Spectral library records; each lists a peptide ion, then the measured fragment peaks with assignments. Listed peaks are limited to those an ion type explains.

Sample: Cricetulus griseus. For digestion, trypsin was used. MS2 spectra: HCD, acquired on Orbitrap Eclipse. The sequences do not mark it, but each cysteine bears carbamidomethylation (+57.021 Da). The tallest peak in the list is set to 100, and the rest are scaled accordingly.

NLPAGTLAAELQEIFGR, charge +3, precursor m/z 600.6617
200.140 | 100 [a2]
749.394 | 68 [y6]
621.336 | 63 [y5]
379.209 | 40 [y3]
492.293 | 40 [y4]
862.479 | 31 [y7]
228.134 | 29 [b2]
1062.558 | 27 [y9]
1133.595 | 25 [y10]
786.923 | 25 [y15 2+]
232.141 | 23 [y2]
991.521 | 20 [y8]
732.369 | 17 [y6-NH3]
511.288 | 17 [int PAGTLA]
327.167 | 13 [int PAGT]
938.495 | 10 [b10]
440.251 | 10 [int PAGTL]
1246.677 | 10 [y11]
366.196 | 9 [y6-H2O 2+]
242.150 | 8 [int LQ]
169.097 | 8 [int PA]
738.415 | 8 [b8]
226.119 | 8 [int PAG]
1404.747 | 8 [y13]
175.119 | 7 [y1]
201.087 | 6 [int AE]
777.918 | 6 [y15-H2O 2+]
809.452 | 6 [b9]
371.193 | 5 [int ELQ]
Reliability: 99%

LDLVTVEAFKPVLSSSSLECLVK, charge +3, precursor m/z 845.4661
342.204 | 100 [b3]
1418.764 | 99 [y13]
1047.566 | 94 [y19 2+]
1109.556 | 58 [y10]
229.119 | 56 [b2]
947.508 | 48 [y17 2+]
997.542 | 45 [y18 2+ 13C]
1097.602 | 35 [y20 2+ 13C]
201.124 | 35 [a2]
997.040 | 34 [y18 2+]
935.492 | 29 [y8]
524.311 | 28 [b5-H2O]
848.461 | 27 [y7]
1222.642 | 25 [y11]
882.986 | 25 [y16 2+]
648.343 | 22 [y5]
441.273 | 21 [b4]
1097.100 | 20 [y20 2+]
413.278 | 19 [a4]
330.167 | 18 [int TVE]
Reliability: 99%

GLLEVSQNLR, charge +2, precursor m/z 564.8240
716.406 | 100 [y6]
617.338 | 97 [y5]
845.449 | 93 [y7]
243.134 | 40 [int LE]
143.118 | 31 [a2]
171.113 | 29 [b2]
958.533 | 28 [y8]
201.124 | 27 [int EV-CO]
284.198 | 23 [b3]
229.119 | 22 [int EV]
175.119 | 19 [y1]
215.139 | 19 [int LE-CO]
530.306 | 16 [y4]
228.135 | 13 [int NL]
413.241 | 13 [b4]
158.093 | 9 [y1-NH3]
402.247 | 9 [y3]
827.438 | 8 [y7-H2O]
Reliability: 99%